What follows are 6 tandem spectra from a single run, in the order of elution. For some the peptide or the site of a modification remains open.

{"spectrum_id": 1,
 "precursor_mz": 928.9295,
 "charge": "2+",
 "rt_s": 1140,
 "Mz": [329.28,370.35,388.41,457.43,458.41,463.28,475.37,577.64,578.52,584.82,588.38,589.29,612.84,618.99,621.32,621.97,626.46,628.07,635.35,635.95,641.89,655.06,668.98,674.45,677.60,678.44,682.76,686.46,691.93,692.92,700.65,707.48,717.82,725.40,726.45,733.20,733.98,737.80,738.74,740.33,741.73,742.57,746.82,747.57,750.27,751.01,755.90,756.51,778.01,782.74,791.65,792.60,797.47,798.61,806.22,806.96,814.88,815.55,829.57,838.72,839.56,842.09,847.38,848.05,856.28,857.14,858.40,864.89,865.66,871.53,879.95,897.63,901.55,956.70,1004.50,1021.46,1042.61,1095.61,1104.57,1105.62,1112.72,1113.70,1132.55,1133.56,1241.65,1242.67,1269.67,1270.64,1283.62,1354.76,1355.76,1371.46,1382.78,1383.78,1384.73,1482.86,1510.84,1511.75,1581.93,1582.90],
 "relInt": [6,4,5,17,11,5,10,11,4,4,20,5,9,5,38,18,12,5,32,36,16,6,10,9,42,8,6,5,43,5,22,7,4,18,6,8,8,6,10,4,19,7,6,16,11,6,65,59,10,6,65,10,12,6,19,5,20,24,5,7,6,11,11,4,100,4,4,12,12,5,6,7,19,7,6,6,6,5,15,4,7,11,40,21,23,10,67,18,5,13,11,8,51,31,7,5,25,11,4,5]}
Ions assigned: [(475.37, "y4"), (725.40, "y6 +HL"), (956.70, "y8 +CQ"), (1112.72, "y9 +R"), (1241.65, "y10 +E"), (621.32, "y10^2"), (901.55, "b7"), (1004.50, "b8 +C"), (1132.55, "b9 +Q"), (1269.67, "b10 +H"), (635.35, "b10^2"), (1382.78, "b11 +L"), (691.93, "b11^2"), (1510.84, "b12 +Q"), (755.90, "b12^2"), (1581.93, "b13 +A"), (791.65, "b13^2"), (856.28, "b14^2 +E"), (329.28, "y3-18"), (457.43, "y4-18"), (707.48, "y6-18"), (1095.61, "y9-17"), (1104.57, "a9"), (1354.76, "a11"), (588.38, "y5 or a5"), (726.45, "y6 M+1"), (1133.56, "b9 M+1"), (1242.67, "y10 M+1"), (1270.64, "b10 M+1"), (1383.78, "b11 M+1"), (1511.75, "b12 M+1"), (1582.90, "b13 M+1")]
Peptide: VEEEEERCQHLQAEK (very likely)
Neutral mass: 1855.844 Da

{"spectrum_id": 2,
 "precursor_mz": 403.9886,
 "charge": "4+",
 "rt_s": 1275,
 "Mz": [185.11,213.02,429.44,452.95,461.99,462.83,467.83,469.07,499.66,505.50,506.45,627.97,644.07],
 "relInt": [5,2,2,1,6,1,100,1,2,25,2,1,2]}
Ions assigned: no ion series assigned
Peptide: no peptide assigned
Neutral mass: 1611.925 Da

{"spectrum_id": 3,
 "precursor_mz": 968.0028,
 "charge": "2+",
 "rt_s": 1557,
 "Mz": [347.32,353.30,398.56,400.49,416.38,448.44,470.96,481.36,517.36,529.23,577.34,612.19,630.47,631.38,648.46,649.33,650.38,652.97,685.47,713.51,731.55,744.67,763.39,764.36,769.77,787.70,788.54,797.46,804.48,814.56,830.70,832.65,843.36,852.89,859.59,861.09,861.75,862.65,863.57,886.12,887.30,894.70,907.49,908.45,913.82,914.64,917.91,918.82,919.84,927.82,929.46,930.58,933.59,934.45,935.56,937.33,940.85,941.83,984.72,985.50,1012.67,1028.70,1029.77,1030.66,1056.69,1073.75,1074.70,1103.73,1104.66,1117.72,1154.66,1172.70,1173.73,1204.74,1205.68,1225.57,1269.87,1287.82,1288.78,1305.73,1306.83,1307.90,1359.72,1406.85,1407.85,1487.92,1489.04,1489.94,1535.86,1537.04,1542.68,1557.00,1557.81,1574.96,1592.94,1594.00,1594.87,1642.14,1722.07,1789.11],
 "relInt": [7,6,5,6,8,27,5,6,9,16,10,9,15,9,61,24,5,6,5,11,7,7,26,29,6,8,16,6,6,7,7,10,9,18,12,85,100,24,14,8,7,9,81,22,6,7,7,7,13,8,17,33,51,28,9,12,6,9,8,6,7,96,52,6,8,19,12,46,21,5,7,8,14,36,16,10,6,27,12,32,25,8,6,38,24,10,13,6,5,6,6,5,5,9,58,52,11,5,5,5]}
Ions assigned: [(347.32, "y3 +AEK"), (448.44, "y4 +T"), (577.34, "y5 +E"), (648.46, "y6 +A"), (763.39, "y7 +D"), (933.59, "y9 +AV"), (1103.73, "y10 +K(+42.01)"), (1204.74, "y11 +T"), (1305.73, "y12 +T"), (1406.85, "y13 +T"), (1535.86, "y14 +E"), (1592.94, "y15 +G"), (861.09, "y16^2 +K"), (400.49, "b4"), (630.47, "b6 +ET"), (731.55, "b7 +T"), (832.65, "b8 +T"), (1073.75, "b10 +K(+42.01)A"), (1172.70, "b11 +V"), (1287.82, "b12 +D"), (1487.92, "b14 +AE"), (1789.11, "b17 +TAE"), (1574.96, "y15-18"), (713.51, "b7-18"), (814.56, "b8-18"), (984.72, "b9-18"), (1056.69, "b10-17"), (1269.87, "b12-18"), (649.33, "y6 M+1"), (934.45, "y9 M+1"), (1074.70, "b10 M+1"), (1104.66, "y10 M+1"), (1205.68, "y11 M+1"), (1306.83, "y12 M+1"), (1407.85, "y13 M+1"), (1594.00, "y15 M+1")]
Peptide: TLKGETTTK(+42.01)AVDAETAEK (near certain)
Neutral mass: 1933.991 Da

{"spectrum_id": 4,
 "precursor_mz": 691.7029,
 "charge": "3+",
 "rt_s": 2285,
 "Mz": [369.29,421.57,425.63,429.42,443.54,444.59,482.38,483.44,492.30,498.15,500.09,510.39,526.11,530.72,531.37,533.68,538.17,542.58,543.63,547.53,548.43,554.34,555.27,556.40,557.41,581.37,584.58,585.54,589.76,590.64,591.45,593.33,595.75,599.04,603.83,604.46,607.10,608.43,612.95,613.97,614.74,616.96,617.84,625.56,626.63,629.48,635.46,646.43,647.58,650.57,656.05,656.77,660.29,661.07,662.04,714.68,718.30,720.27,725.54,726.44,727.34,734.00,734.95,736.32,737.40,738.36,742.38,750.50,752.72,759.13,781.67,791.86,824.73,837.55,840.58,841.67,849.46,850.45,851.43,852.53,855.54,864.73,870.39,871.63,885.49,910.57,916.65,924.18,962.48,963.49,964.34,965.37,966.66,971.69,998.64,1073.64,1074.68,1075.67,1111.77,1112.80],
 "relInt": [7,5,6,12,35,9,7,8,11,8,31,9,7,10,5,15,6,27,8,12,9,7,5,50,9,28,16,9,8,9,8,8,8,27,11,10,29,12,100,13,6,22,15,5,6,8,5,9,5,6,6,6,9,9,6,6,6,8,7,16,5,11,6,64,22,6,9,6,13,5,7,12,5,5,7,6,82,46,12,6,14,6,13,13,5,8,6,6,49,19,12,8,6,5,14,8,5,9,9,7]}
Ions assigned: [(492.30, "y4"), (607.10, "y5 +D"), (736.32, "y6 +E"), (849.46, "y7 +L"), (962.48, "y8 +I"), (1075.67, "y9 +I"), (916.65, "y15^2"), (483.44, "b4"), (870.39, "b7 +EEE"), (998.64, "b8 +Q"), (500.09, "b8^2"), (1111.77, "b9 +I"), (556.40, "b9^2"), (612.95, "b10^2 +I"), (734.00, "b12^2 +LE"), (855.54, "b14^2 +DQ"), (718.30, "y6-18"), (737.40, "y6 M+1"), (850.45, "y7 M+1"), (963.49, "y8 M+1"), (1112.80, "b9 M+1")]
Peptide: LKKLEEEQIILEDQNCK (very likely)
Neutral mass: 2072.087 Da

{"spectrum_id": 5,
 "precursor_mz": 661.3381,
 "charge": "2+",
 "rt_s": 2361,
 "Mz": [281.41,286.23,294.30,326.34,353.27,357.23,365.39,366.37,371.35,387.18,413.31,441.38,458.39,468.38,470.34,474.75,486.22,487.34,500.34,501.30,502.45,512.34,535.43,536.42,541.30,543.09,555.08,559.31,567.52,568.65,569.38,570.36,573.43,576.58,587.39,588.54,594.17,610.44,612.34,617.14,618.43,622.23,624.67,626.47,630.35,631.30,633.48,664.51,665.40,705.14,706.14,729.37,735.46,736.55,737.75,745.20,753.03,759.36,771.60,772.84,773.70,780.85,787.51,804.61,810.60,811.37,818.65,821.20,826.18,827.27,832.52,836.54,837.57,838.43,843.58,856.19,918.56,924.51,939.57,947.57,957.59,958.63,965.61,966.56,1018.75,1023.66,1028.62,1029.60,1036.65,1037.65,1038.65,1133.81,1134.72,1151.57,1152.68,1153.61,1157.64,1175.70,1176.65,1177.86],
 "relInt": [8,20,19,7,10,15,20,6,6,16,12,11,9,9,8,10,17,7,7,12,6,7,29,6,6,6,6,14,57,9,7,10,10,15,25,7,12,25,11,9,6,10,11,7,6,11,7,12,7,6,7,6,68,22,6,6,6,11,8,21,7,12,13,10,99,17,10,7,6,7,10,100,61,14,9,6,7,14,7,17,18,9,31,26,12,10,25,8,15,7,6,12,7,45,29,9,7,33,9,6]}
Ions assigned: [(294.30, "y2 +FK"), (365.39, "y3 +A"), (535.43, "y4 +K(+42.01)"), (664.51, "y5 +E"), (735.46, "y6 +A"), (836.54, "y7 +T"), (965.61, "y8 +E"), (1036.65, "y9 +A"), (1151.57, "y10 +D"), (576.58, "y10^2"), (286.23, "b3 +AVD"), (357.23, "b4 +A"), (486.22, "b5 +E"), (587.39, "b6 +T"), (787.51, "b8 +AE"), (957.59, "b9 +K(+42.01)"), (1028.62, "b10 +A"), (1175.70, "b11 +F"), (947.57, "y8-18"), (567.52, "y10-18^2"), (468.38, "b5-18"), (569.38, "b6-18"), (939.57, "b9-18"), (1157.64, "b11-18"), (458.39, "a5"), (366.37, "y3 M+1"), (487.34, "b5 M+1"), (536.42, "y4 M+1"), (588.54, "b6 M+1"), (736.55, "y6 M+1"), (837.57, "y7 M+1"), (958.63, "b9 M+1"), (1029.60, "b10 M+1"), (1037.65, "y9 M+1"), (1152.68, "y10 M+1"), (1176.65, "b11 M+1")]
Peptide: AVDAETAEK(+42.01)AFK (near certain)
Neutral mass: 1320.662 Da

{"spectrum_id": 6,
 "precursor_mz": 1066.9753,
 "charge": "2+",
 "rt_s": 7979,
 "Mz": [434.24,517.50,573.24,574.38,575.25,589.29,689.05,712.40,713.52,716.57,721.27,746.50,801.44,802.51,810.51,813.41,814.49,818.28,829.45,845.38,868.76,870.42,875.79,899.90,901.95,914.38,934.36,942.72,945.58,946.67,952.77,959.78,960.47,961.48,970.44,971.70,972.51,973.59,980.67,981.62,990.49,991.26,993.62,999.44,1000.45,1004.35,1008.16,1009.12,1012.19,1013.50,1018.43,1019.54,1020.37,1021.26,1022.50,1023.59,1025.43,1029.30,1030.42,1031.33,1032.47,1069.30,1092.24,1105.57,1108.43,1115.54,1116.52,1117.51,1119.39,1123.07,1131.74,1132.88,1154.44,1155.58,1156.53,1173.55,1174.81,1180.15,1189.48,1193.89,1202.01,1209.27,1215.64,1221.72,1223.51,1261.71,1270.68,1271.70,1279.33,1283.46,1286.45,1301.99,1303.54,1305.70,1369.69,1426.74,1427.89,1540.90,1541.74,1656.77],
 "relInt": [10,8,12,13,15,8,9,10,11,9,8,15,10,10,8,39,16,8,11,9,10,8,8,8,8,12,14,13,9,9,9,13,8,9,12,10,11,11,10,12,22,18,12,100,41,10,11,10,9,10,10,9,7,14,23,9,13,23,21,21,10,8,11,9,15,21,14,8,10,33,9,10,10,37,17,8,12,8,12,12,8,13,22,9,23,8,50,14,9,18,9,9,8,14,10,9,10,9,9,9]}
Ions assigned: no ion series assigned
Peptide: not identified
Neutral mass: 2131.936 Da

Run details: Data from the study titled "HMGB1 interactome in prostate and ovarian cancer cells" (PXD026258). Source species: Homo sapiens. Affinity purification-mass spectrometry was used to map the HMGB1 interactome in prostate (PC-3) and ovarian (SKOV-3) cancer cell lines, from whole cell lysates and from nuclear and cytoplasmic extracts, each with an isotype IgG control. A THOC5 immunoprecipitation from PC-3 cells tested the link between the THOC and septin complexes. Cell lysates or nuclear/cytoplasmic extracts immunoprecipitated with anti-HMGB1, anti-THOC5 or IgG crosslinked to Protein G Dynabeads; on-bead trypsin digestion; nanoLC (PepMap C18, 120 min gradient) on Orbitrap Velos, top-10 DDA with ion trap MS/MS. Recorded for this sample: material: cancer cells. Enzyme used for proteolysis: trypsin. MS instrument: LTQ Orbitrap Velos | fragmentation: CID. Fragment tolerance: 0.5 m/z.